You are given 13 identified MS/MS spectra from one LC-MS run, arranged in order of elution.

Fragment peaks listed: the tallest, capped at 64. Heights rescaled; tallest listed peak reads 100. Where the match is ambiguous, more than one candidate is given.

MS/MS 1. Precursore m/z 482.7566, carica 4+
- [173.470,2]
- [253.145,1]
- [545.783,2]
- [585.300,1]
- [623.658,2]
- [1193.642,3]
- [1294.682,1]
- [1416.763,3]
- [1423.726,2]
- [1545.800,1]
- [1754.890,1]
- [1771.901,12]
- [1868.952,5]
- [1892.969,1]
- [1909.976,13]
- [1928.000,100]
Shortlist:
1) RPEEAVRGLGAGTESSRR (high)
Marked peaks: 253.145 (y4++) | 545.783 (y11++) | 585.300 (b17+++) | 1193.642 (b12) | 1294.682 (b13) | 1416.763 (y14) | 1423.726 (b14) | 1545.800 (y15) | 1771.901 (y17) | 1928.000 (prec)

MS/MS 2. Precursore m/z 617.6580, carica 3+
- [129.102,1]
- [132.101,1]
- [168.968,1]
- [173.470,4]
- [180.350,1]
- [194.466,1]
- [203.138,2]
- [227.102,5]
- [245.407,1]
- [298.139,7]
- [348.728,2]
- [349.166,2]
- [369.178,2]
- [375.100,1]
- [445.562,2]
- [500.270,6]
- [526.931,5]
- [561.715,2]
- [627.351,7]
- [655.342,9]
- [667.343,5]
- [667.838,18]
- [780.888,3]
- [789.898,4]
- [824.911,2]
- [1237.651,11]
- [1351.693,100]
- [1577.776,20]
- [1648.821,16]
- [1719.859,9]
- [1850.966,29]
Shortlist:
1) RARRREEGAPGDPEAAL (high)
Marked peaks: 132.101 (y1) | 203.138 (y2) | 227.102 (PE internal) | 298.139 (PEA internal) | 348.728 (b5++) | 369.178 (PEAA internal) | 500.270 (y5) | 667.343 (b12-H2O++) | 667.838 (b12-NH3++) | 780.888 (b14-NH3++) | 824.911 (b15++) | 1351.693 (b12) | 1577.776 (b14) | 1648.821 (b15) | 1719.859 (b16)

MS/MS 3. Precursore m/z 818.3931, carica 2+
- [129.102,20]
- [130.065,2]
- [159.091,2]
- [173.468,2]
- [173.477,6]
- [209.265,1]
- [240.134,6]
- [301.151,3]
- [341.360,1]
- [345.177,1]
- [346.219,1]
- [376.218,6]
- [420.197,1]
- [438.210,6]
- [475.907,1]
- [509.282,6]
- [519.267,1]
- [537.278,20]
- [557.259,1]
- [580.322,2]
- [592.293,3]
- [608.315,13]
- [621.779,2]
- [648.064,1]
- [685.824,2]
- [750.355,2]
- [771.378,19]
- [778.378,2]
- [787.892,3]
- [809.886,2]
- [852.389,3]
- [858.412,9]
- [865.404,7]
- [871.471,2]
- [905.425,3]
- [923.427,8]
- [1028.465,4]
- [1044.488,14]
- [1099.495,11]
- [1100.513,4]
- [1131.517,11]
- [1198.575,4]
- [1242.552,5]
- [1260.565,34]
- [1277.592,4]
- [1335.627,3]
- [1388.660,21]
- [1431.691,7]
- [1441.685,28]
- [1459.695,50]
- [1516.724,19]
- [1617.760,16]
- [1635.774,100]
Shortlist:
1) KGDHVAYSWSEKAGT (very high)
Marked peaks: 159.091 (imm. W) | 301.151 (b3) | 345.177 (SEK internal) | 376.218 (y4) | 420.197 (b4-H2O) | 438.210 (b4) | 509.282 (a5) | 519.267 (b5-H2O) | 537.278 (b5) | 557.259 (b10-H2O++) | 580.322 (a6) | 592.293 (y6) | 608.315 (b6) | 621.779 (b11-H2O++) | 685.824 (b12-H2O++) | 750.355 (b14-NH3++) | 771.378 (b7) | 778.378 (y7) | 809.886 (prec-NH3++) | 858.412 (b8) | 865.404 (y8) | 1028.465 (y9) | 1044.488 (b9) | 1099.495 (y10) | 1131.517 (b10) | 1198.575 (y11) | 1242.552 (b11-H2O) | 1260.565 (b11) | 1335.627 (y12) | 1388.660 (b12) | 1441.685 (b13-H2O) | 1459.695 (b13) | 1516.724 (b14) | 1635.774 (prec)

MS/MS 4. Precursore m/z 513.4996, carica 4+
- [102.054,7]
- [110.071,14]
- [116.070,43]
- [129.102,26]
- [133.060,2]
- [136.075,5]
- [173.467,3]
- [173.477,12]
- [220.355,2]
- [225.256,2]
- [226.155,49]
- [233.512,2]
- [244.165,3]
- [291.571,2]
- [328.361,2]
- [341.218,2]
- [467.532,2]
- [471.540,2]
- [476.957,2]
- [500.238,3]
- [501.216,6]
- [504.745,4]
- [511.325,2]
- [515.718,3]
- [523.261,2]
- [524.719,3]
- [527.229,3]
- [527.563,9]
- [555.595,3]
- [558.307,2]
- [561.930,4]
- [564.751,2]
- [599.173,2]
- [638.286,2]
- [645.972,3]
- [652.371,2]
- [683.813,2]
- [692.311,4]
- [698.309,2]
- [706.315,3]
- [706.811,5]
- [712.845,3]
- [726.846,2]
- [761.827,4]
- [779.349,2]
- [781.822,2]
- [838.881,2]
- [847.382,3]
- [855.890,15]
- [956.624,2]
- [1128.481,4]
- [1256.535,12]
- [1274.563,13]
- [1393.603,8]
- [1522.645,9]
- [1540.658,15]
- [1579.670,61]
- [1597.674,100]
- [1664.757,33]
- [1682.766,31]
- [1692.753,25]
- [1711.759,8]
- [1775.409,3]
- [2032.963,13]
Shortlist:
1) EEQRYTCHVQHEGLPKP (high)
Marked peaks: 102.054 (a1) | 110.071 (imm. H) | 116.070 (y1) | 136.075 (imm. Y) | 226.155 (y2-H2O) | 244.165 (y2) | 341.218 (y3) | 511.325 (y5) | 564.751 (b9-H2O++) | 645.972 (b16+++) | 706.315 (b5) | 761.827 (b12-H2O++) | 847.382 (b14-NH3++) | 855.890 (b14++) | 1128.481 (b9-H2O) | 1256.535 (b10-H2O) | 1274.563 (b10) | 1393.603 (b11-H2O) | 1522.645 (b12-H2O) | 1540.658 (b12) | 1579.670 (b13-H2O) | 1597.674 (b13) | 1692.753 (b14-H2O)

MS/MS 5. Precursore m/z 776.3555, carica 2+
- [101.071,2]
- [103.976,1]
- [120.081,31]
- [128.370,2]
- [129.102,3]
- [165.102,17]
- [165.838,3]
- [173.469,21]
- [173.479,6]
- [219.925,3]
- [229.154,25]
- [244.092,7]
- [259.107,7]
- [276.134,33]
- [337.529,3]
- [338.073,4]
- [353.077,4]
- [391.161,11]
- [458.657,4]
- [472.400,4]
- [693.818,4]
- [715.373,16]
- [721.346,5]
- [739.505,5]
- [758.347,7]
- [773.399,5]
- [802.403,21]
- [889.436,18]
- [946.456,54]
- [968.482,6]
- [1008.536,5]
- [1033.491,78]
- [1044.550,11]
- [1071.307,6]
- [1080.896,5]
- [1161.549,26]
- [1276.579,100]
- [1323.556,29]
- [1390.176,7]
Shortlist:
1) FQDQSGSSSNREPL (very high)
Marked peaks: 101.071 (imm. Q) | 120.081 (imm. F) | 229.154 (y2) | 244.092 (QD internal) | 259.107 (b2-NH3) | 276.134 (b2) | 391.161 (b3) | 693.818 (y13-H2O++) | 715.373 (y6) | 802.403 (y7) | 889.436 (y8) | 946.456 (y9) | 1033.491 (y10) | 1161.549 (y11) | 1276.579 (y12) | 1323.556 (b12)

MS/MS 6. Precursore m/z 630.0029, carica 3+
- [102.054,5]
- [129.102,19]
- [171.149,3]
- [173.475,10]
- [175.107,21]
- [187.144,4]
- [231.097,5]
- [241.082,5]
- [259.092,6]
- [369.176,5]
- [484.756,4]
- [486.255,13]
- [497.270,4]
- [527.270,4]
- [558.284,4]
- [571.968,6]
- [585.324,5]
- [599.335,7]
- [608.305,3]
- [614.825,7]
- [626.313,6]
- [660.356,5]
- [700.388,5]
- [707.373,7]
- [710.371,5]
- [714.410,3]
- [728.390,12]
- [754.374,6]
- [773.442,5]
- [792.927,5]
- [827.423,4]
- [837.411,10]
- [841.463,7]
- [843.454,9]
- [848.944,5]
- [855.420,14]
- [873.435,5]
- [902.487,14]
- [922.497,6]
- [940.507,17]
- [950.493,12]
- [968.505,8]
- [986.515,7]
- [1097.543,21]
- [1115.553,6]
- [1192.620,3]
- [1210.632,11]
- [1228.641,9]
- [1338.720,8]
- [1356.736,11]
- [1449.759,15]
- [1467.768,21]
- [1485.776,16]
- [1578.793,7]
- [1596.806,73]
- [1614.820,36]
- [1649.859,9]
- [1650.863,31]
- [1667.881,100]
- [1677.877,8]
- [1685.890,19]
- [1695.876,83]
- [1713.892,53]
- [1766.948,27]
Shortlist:
1) EEKKEQTIEIKEEVVG (very high)
Marked peaks: 102.054 (a1) | 175.107 (y2) | 231.097 (a2) | 241.082 (b2-H2O) | 259.092 (b2) | 369.176 (b3-H2O) | 484.756 (b8-H2O++) | 486.255 (KEEV internal) | 497.270 (b4-H2O) | 558.284 (b9++) | 614.825 (b10++) | 626.313 (b5-H2O) | 660.356 (y6) | 754.374 (b6-H2O) | 773.442 (y7) | 848.944 (b14-NH3++) | 855.420 (b7-H2O) | 873.435 (b7) | 902.487 (y8) | 968.505 (b8-H2O) | 986.515 (b8) | 1097.543 (b9-H2O) | 1115.553 (b9) | 1210.632 (b10-H2O) | 1228.641 (b10) | 1338.720 (b11-H2O) | 1356.736 (b11) | 1467.768 (b12-H2O) | 1485.776 (b12) | 1596.806 (b13-H2O) | 1614.820 (b13) | 1685.890 (a14) | 1695.876 (b14-H2O) | 1713.892 (b14)

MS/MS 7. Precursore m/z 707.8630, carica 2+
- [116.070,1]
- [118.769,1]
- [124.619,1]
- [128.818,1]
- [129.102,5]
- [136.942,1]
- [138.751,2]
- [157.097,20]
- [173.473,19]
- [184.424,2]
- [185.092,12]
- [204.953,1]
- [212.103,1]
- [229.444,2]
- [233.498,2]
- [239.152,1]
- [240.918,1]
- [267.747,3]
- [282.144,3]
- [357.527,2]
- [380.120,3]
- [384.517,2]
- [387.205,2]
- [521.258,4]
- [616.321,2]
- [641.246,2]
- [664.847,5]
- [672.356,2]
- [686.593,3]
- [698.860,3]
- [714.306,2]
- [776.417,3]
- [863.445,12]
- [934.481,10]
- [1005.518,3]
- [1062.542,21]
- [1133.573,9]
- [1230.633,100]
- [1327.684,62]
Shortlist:
1) SPPAGAASAAISASEK (very high)
Marked peaks: 129.102 (y1-H2O) | 157.097 (a2) | 185.092 (b2) | 282.144 (b3) | 521.258 (y5) | 698.860 (prec-H2O++) | 776.417 (y8) | 863.445 (y9) | 934.481 (y10) | 1005.518 (y11) | 1062.542 (y12) | 1133.573 (y13) | 1230.633 (y14) | 1327.684 (y15)

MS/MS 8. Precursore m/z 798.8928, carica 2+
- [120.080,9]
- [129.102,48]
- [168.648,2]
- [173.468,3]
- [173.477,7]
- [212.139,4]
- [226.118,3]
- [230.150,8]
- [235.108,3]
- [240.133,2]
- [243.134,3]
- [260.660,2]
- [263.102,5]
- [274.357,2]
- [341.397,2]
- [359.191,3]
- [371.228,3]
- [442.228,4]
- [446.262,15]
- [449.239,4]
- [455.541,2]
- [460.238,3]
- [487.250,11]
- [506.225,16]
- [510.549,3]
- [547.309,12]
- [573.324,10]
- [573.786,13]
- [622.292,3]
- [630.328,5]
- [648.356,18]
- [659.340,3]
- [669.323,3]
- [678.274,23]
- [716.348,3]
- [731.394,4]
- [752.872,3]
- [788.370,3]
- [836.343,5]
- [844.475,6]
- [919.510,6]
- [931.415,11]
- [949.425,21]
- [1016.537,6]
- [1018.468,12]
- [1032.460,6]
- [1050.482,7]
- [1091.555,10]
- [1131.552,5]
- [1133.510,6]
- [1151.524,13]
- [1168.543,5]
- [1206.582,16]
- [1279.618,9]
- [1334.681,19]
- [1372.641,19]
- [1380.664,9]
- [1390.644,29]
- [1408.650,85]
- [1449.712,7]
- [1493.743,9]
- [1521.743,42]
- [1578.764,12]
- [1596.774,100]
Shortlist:
1) FDKDGDGTITTKELG (very high)
Marked peaks: 120.080 (imm. F) | 212.139 (TK-H2O internal) | 230.150 (TK internal) | 235.108 (a2) | 243.134 (EL internal) | 263.102 (b2) | 359.191 (TKE internal) | 371.228 (KEL internal) | 446.262 (y4) | 460.238 (TTKE internal) | 506.225 (b4) | 547.309 (y5) | 648.356 (y6) | 678.274 (b6) | 716.348 (y14-H2O++) | 836.343 (b8) | 844.475 (y8-H2O) | 919.510 (y9) | 931.415 (b9-H2O) | 949.425 (b9) | 1032.460 (b10-H2O) | 1050.482 (b10) | 1091.555 (y11) | 1133.510 (b11-H2O) | 1151.524 (b11) | 1206.582 (y12) | 1279.618 (b12) | 1334.681 (y13) | 1380.664 (a13) | 1390.644 (b13-H2O) | 1408.650 (b13) | 1449.712 (y14) | 1493.743 (a14) | 1521.743 (b14) | 1596.774 (prec)

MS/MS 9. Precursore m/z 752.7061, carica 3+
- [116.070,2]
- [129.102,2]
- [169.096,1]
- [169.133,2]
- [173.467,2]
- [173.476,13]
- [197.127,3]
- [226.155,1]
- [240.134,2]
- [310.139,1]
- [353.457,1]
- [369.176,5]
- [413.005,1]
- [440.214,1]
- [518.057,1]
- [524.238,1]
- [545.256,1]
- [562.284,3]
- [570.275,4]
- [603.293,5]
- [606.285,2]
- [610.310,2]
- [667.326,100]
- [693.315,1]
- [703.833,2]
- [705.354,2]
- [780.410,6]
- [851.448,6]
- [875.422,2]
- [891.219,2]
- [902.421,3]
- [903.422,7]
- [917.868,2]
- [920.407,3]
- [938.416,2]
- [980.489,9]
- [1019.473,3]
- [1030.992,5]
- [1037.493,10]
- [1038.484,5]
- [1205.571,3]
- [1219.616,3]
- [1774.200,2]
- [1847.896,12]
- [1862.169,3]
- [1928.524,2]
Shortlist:
1) VPPDPAQSGSTPAAEALPGGGRHS (high)
Marked peaks: 169.096 (PA internal) | 169.133 (a2) | 197.127 (b2) | 240.134 (PAA internal) | 310.139 (PPD internal) | 369.176 (PAAE internal) | 440.214 (PAAEA internal) | 562.284 (PGGGRH internal) | 570.275 (y6) | 606.285 (PPDPAQ internal) | 610.310 (y13++) | 667.326 (y7) | 705.354 (b7) | 780.410 (y8) | 851.448 (y9) | 980.489 (y10) | 1019.473 (b11-H2O) | 1037.493 (b11) | 1205.571 (b13) | 1219.616 (y13) | 1847.896 (y20)

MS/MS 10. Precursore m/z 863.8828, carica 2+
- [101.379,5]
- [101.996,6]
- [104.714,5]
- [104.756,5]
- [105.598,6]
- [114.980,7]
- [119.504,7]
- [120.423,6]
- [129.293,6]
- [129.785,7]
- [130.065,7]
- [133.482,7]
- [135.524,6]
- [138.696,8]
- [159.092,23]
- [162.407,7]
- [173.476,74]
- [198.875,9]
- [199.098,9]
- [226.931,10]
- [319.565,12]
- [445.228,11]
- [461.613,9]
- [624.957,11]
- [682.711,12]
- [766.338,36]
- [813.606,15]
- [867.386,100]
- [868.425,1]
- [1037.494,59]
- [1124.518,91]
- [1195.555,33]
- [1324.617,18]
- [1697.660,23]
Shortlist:
1) WSEEASGITYEDRPS (high)
Marked peaks: 159.092 (imm. W) | 766.338 (y6) | 867.386 (y7) | 1037.494 (y9) | 1124.518 (y10) | 1195.555 (y11) | 1324.617 (y12)

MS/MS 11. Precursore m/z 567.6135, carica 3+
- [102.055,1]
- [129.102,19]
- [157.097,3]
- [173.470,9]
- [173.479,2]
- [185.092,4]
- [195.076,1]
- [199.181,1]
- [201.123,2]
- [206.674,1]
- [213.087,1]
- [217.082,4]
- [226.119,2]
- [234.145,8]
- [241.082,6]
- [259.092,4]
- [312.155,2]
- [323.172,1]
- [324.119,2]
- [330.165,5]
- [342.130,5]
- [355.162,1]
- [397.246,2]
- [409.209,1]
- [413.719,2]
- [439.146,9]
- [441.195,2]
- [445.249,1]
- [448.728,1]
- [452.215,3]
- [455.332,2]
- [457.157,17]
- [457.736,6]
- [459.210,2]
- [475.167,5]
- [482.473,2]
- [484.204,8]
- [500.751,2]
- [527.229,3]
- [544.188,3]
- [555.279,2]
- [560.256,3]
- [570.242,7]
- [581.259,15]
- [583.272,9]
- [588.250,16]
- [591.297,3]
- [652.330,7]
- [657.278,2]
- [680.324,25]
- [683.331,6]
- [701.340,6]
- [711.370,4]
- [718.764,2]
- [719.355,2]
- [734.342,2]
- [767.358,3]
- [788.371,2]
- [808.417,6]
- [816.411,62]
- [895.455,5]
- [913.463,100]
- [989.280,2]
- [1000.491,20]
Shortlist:
1) EETDLISPPQEEVKS (very high)
Marked peaks: 102.055 (a1) | 157.097 (SP-CO internal) | 185.092 (SP internal) | 201.123 (IS internal) | 217.082 (TD internal) | 226.119 (PQ internal) | 234.145 (y2) | 241.082 (b2-H2O) | 259.092 (b2) | 312.155 (TDL-H2O internal) | 323.172 (PPQ internal) | 330.165 (TDL internal) | 342.130 (b3-H2O) | 355.162 (PQE internal) | 448.728 (y8-NH3++) | 452.215 (PPQE internal) | 457.157 (b4-H2O) | 459.210 (ETDL internal) | 475.167 (b4) | 484.204 (PQEE internal) | 500.751 (y9++) | 560.256 (a5) | 570.242 (b5-H2O) | 581.259 (PPQEE internal) | 583.272 (PQEEV internal) | 588.250 (b5) | 591.297 (y5) | 680.324 (PPQEEV internal) | 683.331 (b6-H2O) | 701.340 (b6) | 711.370 (PQEEVK internal) | 719.355 (y6) | 788.371 (b7) | 816.411 (y7) | 895.455 (y8-H2O) | 913.463 (y8) | 1000.491 (y9)

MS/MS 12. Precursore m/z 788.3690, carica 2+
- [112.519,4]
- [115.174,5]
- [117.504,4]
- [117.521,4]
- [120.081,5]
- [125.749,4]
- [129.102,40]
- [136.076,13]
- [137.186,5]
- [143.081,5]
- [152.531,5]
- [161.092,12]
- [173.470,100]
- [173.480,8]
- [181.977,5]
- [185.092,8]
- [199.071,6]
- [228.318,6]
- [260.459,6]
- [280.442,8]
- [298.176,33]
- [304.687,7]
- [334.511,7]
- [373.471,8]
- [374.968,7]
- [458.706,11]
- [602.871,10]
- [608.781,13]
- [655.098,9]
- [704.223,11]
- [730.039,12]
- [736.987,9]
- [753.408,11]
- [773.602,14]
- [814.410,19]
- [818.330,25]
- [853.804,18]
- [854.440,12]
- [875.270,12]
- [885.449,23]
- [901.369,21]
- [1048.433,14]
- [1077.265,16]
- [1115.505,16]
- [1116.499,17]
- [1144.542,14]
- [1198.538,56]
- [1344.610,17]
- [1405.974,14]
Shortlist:
1) SPIPGAGAYADDTAGAAA (high)
Marked peaks: 136.076 (imm. Y) | 143.081 (y2-H2O) | 161.092 (y2) | 185.092 (b2) | 298.176 (b3) | 814.410 (b9) | 885.449 (b10) | 1115.505 (b12) | 1116.499 (b12 iso1) | 1198.538 (b13-H2O) | 1344.610 (b15)

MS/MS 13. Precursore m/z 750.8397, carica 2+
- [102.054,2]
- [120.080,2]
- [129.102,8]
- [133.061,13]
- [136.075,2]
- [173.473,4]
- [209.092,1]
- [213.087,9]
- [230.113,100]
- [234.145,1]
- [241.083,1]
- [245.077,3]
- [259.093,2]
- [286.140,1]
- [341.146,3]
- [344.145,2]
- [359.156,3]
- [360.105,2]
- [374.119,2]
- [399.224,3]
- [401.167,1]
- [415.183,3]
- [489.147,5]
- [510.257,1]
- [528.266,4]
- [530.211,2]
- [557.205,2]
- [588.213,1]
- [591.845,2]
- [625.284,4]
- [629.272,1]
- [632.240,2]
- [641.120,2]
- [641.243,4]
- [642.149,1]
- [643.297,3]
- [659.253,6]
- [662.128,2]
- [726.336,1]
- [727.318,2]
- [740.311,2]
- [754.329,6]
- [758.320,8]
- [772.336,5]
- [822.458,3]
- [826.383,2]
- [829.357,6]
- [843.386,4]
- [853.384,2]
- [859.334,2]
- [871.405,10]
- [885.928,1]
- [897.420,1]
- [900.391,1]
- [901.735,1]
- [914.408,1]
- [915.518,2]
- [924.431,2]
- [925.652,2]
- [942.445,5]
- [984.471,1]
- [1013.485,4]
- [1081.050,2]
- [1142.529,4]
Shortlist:
1) LGIDEDEVAAEEPN (very high)
Marked peaks: 102.054 (imm. E) | 133.061 (y1) | 213.087 (y2-NH3) | 230.113 (y2) | 241.083 (EE-H2O internal) | 245.077 (DE internal) | 259.093 (EE internal) | 286.140 (GID internal) | 341.146 (y3-H2O) | 344.145 (DEV internal) | 359.156 (y3) | 360.105 (DED internal) | 374.119 (EDE internal) | 399.224 (b4) | 401.167 (AAEE internal) | 415.183 (GIDE internal) | 489.147 (DEDE internal) | 510.257 (b5-H2O) | 528.266 (b5) | 625.284 (b6-H2O) | 643.297 (b6) | 754.329 (b7-H2O) | 772.336 (b7) | 871.405 (b8) | 924.431 (b9-H2O) | 942.445 (b9) | 1013.485 (b10) | 1142.529 (b11)

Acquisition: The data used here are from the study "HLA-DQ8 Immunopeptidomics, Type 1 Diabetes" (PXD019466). The sample derives from Homo sapiens. Cells lysed, HLA-DQ purified with anti-DQ antibody (SPV-L3), peptides eluted with acetic acid, RP-HPLC fractionated, concatenated fractions analysed by nanoLC on Orbitrap Fusion, data-dependent acquisition. Experimental condition: material: B lymphoblastoid cells (EBV-transformed), HLA-DQ8 immunopurified peptides; extract: anti-HLA-DQ immunoaffinity, acid elution. Enzyme field: none; sample not digested. The spectra were recorded on Orbitrap Fusion.